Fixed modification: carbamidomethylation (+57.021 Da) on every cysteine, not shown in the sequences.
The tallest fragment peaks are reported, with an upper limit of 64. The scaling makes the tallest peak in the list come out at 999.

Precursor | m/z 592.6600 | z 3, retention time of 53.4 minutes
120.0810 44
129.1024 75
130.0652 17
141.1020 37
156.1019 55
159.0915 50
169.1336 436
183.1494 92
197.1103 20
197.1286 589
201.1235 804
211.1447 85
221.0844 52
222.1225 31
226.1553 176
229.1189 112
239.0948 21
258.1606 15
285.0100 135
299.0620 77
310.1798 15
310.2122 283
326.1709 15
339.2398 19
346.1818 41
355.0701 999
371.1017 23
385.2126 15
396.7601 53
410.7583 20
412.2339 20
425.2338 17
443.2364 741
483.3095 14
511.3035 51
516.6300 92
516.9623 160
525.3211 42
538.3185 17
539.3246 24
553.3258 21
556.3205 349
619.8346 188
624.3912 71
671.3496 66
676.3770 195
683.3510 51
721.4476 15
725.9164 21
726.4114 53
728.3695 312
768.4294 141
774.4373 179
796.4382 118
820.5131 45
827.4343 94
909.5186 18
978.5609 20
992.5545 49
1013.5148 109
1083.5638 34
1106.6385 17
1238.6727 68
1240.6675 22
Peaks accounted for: 346.18 = y3 +NGR, 443.24 = y4 +P, 222.12 = y4^2+, 556.32 = y5 +L, 671.35 = y6 +D, 728.37 = y7 +G, 827.43 = y8 +V, 1013.51 = y9 +W, 1238.67 = y11 +PK, 619.83 = y11^2+, 676.38 = y12^2+ +L, 725.92 = y13^2+ +V, 774.44 = y14^2+ +P, 516.63 = y14^3+, 229.12 = b2 +DI, 326.17 = b3 +P, 425.23 = b4 +V, 538.32 = b5 +L, 553.33 = b10^2+, 201.12 = a2, 169.13 = internal PV-CO, 183.15 = internal IP-CO, 197.13 = internal PV, 211.14 = internal IP, 226.16 = internal PK, 310.21 = internal IPV, 339.24 = internal LPK, 412.23 = internal PKW, 511.30 = internal PKWV, 525.32 = internal LPKW, 683.35 = internal PKWVGD, 159.09 = imm(W), 516.96 = y14^3+ iso1
Likeliest peptide: DIPVLPKWVGDLPNGR (confidence 90%)
Mods: none
Chemical formula: C82H130N22O22
Monoisotopic mass: 1774.9730 Da
Protein: Mucin-like protein 1 (MUCL1, Q96DR8)
Location: 72-87
Taxon: Homo sapiens
Order not shown by the fragments: D1-I2, P6-K7, N14-R16

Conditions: The analysed material came from Homo sapiens. Enzyme used for proteolysis: trypsin. Acquired with HCD fragmentation.